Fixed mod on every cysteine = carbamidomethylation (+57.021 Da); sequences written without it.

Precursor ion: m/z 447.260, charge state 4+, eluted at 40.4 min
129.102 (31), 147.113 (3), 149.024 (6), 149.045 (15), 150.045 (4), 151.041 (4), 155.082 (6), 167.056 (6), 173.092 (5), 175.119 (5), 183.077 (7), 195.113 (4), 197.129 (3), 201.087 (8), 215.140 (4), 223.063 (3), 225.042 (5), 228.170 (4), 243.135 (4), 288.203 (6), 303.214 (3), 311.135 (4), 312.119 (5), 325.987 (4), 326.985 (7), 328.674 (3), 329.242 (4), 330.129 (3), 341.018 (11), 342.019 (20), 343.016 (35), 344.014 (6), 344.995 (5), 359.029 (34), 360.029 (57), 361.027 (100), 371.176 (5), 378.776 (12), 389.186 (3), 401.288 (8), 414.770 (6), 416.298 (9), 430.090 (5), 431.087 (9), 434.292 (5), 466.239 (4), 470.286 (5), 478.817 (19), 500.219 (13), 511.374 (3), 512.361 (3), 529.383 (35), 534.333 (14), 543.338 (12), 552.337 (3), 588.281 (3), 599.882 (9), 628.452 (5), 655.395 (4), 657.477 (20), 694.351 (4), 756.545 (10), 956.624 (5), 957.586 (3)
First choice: MKEAQLEAEVKLLRK (99%)
Modifications: none
Monoisotopic mass: 1785.0182 Da
Matched intensity: 33%
Neutral mass: 1785.011 Da
Stretches of unproven order: K2-E3, A4-Q5, A8-E9
Ion assignments: 129.102 y1-18, 147.113 y1, 303.214 y2, 312.119 int EAE-18, 329.242 y5^2, 330.129 int EAE, 371.176 b3-18, 378.776 y6^2, 389.186 b3, 416.298 y3, 434.292 y7-18^2, 478.817 y8^2, 511.374 y4-18, 512.361 y4-17, 529.383 y4, 534.333 y9-18^2, 543.338 y9^2, 552.337 y14^3, 588.281 b5, 599.882 y10^2, 655.395 y11-17^2, 657.477 y5, 756.545 y6, 956.624 y8

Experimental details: The sample comes from Homo sapiens. Peptides were produced with trypsin as the protease. For these spectra the fragmentation method was HCD.